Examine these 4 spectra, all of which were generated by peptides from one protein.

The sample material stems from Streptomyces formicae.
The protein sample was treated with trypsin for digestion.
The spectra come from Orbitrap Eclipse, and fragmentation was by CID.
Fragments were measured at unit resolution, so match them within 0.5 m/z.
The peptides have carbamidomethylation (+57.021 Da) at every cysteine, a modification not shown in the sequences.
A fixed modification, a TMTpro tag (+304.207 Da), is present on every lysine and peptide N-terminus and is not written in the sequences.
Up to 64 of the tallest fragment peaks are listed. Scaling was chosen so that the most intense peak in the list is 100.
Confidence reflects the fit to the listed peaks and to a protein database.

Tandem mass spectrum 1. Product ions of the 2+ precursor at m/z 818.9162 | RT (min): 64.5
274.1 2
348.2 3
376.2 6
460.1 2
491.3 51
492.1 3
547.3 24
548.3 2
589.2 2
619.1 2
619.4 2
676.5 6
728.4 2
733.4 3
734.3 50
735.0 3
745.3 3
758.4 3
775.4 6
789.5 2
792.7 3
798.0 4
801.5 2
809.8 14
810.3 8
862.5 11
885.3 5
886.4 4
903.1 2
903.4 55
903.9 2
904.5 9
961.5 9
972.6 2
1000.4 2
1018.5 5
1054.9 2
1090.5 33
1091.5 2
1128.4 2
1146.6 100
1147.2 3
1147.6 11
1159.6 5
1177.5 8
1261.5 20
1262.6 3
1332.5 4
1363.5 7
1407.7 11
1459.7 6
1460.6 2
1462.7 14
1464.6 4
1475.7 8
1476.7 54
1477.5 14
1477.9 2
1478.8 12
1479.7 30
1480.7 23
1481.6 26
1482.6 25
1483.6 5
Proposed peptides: {"ADGADQVESWVR": 0.99}
Fragment assignments: 274.1 [y2], 348.2 [a1], 376.2 [b1], 460.1 [y3], 491.3 [b2], 547.3 [y4], 548.3 [b3], 619.4 [b4], 676.5 [y5], 734.3 [b5], 758.4 [y6-17], 775.4 [y6], 809.8 [parent-18^2+], 862.5 [b6], 903.4 [y7], 961.5 [b7], 1000.4 [y8-18], 1018.5 [y8], 1090.5 [b8], 1091.5 [b8 isotope], 1128.4 [y10-18], 1146.6 [y10], 1159.6 [b9-18], 1177.5 [b9], 1261.5 [y11], 1262.6 [y11 isotope], 1363.5 [b10], 1462.7 [b11]

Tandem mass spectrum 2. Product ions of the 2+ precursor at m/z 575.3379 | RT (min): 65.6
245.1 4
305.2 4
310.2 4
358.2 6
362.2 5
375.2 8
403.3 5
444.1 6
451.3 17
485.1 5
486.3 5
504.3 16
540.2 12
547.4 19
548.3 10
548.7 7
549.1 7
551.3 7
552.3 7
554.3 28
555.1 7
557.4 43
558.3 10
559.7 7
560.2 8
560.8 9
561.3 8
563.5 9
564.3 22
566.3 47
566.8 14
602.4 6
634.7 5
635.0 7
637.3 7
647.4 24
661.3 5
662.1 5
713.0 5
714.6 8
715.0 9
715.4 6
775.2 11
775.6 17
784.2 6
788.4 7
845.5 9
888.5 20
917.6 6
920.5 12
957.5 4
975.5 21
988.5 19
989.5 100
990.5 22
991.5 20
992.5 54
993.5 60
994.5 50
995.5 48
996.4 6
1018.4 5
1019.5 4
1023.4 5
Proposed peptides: {"GWVQLSR": 0.99}
Fragment assignments: 245.1 [y2-17], 358.2 [y3-17], 362.2 [b1], 375.2 [y3], 486.3 [y4-17], 548.3 [b2], 566.3 [parent-18^2+], 602.4 [y5], 647.4 [b3], 788.4 [y6], 888.5 [b5], 957.5 [b6-18], 975.5 [b6]

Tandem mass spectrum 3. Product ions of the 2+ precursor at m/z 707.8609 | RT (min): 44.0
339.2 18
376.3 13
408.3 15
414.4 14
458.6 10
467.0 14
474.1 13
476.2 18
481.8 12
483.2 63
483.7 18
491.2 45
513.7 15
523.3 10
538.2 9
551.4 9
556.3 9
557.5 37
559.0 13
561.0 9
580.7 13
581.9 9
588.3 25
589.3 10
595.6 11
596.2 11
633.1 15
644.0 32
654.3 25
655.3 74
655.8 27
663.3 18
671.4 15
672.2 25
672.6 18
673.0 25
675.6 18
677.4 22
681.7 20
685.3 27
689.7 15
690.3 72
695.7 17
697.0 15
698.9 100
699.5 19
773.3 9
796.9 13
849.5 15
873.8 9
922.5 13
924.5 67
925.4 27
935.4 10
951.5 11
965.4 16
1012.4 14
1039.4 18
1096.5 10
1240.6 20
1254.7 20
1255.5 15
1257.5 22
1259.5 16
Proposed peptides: {"ADGEATYVER": 0.99}
Fragment assignments: 376.3 [b1], 491.2 [b2], 677.4 [b4], 698.9 [parent-18^2+], 849.5 [b6], 924.5 [y8], 925.4 [y8 isotope], 1012.4 [b7], 1039.4 [y9], 1240.6 [b9]

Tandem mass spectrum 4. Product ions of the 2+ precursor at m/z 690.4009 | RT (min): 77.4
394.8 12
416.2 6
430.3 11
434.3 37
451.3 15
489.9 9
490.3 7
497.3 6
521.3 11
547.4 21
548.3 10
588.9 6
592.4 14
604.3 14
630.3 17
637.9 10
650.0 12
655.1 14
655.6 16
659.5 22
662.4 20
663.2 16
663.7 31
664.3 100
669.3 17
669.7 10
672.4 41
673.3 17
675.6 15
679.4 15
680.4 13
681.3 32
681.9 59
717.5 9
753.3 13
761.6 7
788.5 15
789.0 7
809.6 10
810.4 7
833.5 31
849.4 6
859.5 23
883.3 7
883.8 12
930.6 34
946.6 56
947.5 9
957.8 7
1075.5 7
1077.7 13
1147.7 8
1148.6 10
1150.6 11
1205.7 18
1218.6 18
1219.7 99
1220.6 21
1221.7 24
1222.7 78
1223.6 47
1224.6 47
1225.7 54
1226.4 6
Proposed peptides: {"ELGLAAAFQR": 0.99}
Fragment assignments: 434.3 [b1], 521.3 [y4], 547.4 [b2], 548.3 [b2 isotope], 592.4 [y5], 604.3 [b3], 681.9 [parent-18^2+], 717.5 [b4], 788.5 [b5], 833.5 [y8], 859.5 [b6], 930.6 [b7], 946.6 [y9], 947.5 [y9 isotope], 1077.7 [b8], 1205.7 [b9]

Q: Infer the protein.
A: Novel STAND NTPase 1 domain-containing protein (KY5_6430, A0A291QIR0).

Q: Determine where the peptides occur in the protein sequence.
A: GWVQLSR (160-166), ADGEATYVER (167-176), ADGADQVESWVR (329-340), ELGLAAAFQR (341-350).

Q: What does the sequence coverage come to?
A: 39 of 1427 residues, which is 3%.